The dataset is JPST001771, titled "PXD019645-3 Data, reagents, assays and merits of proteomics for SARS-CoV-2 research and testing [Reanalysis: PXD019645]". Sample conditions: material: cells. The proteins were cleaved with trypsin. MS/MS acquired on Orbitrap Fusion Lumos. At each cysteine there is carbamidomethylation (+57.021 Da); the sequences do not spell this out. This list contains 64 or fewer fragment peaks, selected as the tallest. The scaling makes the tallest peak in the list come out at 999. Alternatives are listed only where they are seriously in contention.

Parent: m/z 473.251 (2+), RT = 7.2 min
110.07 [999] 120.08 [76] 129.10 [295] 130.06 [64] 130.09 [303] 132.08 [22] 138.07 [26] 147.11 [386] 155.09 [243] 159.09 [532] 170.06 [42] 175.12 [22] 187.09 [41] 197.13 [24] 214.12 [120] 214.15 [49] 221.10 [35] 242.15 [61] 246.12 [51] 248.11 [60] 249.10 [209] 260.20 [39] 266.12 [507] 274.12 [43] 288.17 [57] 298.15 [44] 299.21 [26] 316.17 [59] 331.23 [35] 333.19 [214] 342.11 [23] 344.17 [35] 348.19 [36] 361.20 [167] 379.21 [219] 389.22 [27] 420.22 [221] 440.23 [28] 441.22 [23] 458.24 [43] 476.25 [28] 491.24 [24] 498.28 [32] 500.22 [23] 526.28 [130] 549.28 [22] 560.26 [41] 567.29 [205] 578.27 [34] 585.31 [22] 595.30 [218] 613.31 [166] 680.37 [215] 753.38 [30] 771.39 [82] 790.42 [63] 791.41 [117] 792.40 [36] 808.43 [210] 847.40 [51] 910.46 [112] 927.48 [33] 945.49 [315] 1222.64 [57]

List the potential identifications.
HQIFSWK 99%

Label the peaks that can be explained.
147.11 is y1, 333.19 is y2, 420.22 is y3, 567.29 is y4, 680.37 is y5, 808.43 is y6, 266.12 is b2, 379.21 is b3, 526.28 is b4, 613.31 is b5, 129.10 is y1-H2O, 130.09 is y1-NH3, 316.17 is y2-NH3, 549.28 is y4-H2O, 790.42 is y6-H2O, 791.41 is y6-NH3, 248.11 is b2-H2O, 249.10 is b2-NH3, 361.20 is b3-H2O, 595.30 is b5-H2O, 298.15 is b5-H2O 2+, 498.28 is a4, 585.31 is a5, 945.49 is precursor, 214.15 is int(QI-CO), 242.15 is int(QI), 246.12 is int(SW-CO), 274.12 is int(SW), 348.19 is int(IFS), 389.22 is int(QIF), 476.25 is int(QIFS), 110.07 is imm H, 120.08 is imm F, 159.09 is imm W

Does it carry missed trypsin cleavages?
None present.

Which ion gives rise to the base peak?
Assignment for m/z 110.07: imm H, i.e. the immonium ion of histidine.

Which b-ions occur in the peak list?
b2, b3, b4 and b5.

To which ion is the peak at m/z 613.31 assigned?
Identity of m/z 613.31: b5 - the first 5 residues (HQIFS), charge 1+.